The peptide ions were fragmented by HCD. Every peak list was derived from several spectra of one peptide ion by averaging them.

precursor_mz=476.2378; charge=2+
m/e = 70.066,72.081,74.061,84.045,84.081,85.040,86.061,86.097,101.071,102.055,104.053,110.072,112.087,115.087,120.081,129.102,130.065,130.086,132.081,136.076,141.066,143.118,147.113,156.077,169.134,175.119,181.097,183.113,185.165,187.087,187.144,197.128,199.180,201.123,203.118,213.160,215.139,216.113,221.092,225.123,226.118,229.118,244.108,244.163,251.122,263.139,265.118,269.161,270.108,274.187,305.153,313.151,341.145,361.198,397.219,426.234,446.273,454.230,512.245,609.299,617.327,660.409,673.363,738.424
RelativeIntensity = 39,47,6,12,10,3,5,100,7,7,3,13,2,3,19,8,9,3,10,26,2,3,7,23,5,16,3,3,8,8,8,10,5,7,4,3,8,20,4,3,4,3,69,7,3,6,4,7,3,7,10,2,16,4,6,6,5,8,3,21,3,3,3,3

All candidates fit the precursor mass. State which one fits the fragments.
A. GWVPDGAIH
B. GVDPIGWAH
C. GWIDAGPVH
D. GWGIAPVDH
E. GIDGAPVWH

It is A, GWVPDGAIH. How many b and y ions does each candidate match? 7 for A, 1 for B, 2 for C, 2 for D and 3 for E.

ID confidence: 0.99
Explained peaks: 70.066 = imm. P, 72.081 = imm. V, 86.097 = imm. L/I, 110.072 = imm. H, 156.077 = y1, 169.134 = internal VP-28, 197.128 = internal VP, 216.113 = a2, 244.108 = b2, 269.161 = y2, 270.108 = internal PDG, 305.153 = y6^2+, 341.145 = internal PDGA, 397.219 = y4, 454.230 = internal PDGAI, 512.245 = y5, 609.299 = y6